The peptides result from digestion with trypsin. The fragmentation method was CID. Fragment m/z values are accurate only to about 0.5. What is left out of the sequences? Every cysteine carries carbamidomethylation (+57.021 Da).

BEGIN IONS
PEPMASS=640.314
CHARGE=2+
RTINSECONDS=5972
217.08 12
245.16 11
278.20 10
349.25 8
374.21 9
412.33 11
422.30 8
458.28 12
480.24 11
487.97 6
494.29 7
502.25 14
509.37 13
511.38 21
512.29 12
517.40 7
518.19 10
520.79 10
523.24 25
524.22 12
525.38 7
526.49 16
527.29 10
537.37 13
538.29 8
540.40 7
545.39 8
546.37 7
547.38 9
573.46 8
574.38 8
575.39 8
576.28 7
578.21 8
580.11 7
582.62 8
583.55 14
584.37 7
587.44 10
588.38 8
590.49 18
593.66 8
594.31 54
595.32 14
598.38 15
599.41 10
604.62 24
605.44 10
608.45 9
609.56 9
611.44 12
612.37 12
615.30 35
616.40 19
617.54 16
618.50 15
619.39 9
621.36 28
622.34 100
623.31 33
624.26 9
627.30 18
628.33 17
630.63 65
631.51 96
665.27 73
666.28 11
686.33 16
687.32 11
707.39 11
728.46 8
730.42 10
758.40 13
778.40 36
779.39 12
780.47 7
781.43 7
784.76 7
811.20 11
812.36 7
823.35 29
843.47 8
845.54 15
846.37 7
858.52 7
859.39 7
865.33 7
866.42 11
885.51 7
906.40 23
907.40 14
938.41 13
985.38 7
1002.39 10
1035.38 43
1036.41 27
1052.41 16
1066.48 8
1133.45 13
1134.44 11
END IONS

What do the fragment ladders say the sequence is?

The neutral mass calculated from the precursor m/z 640.314 and charge 2+ is 1278.613 Da.

y ions, from the C-terminus, starting at water plus a proton (19.018):
y2 278.20: +259.18 = tentatively C(+57.02) + V, or K/Q + M, order unknown
y3 349.25: +71.05 = A
y4 480.24: +130.99 = M
y5 594.31: +114.07 = N
y6 665.27: +70.96 = A
y7 778.40: +113.13 = L/I
y8 906.40: +128.00 = K/Q
y9 1035.38: +128.98 = E
Gap between the last y ion and the whole peptide (MH+): 244.24 = tentatively D + E, or F + P, or L/I + M, or M(+15.99) + P, order unknown

The b ladder begins at 1.007 (a proton) and is read from the N-terminus:
b2 245.16: +244.15 = tentatively D + E, or F + P, or L/I + M, or M(+15.99) + P, order unknown
b3 374.21: +129.05 = E
b4 502.25: +128.04 = K/Q
b5 615.30: +113.05 = L/I
b6 686.33: +71.03 = A
b(n) 1002.39: +316.06 = tentatively C(+57.02) + R, order unknown
b(n) 1133.45: +131.06 = M
Delta mass, final b ion to full peptide (MH+ minus water): 128.16 = K/Q

These steps get as far as <gap 244.15>E(K/Q)LANMAM(K/Q), leaving the gaps open. Leu and Ile weigh the same, so both are written L.

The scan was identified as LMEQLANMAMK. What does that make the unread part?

244.15: LM, 244.125 by calculation
Total: 1278.613 Da calculated, 1278.613 Da from the precursor.

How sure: confident
Ion assignments:
  217.08 a2
  245.16 b2
  278.20 y2
  349.25 y3
  374.21 b3
  480.24 y4
  502.25 b4
  518.19 y9(2+)
  594.31 y5
  595.32 y5 isotope
  615.30 b5
  616.40 b5 isotope
  631.51 prec-H2O(2+)
  665.27 y6
  666.28 y6 isotope
  686.33 b6
  778.40 y7
  779.39 y7 isotope
  906.40 y8
  907.40 y8 isotope
  985.38 b9-NH3
  1002.39 b9
  1035.38 y9
  1036.41 y9 isotope
  1133.45 b10
  1134.44 b10 isotope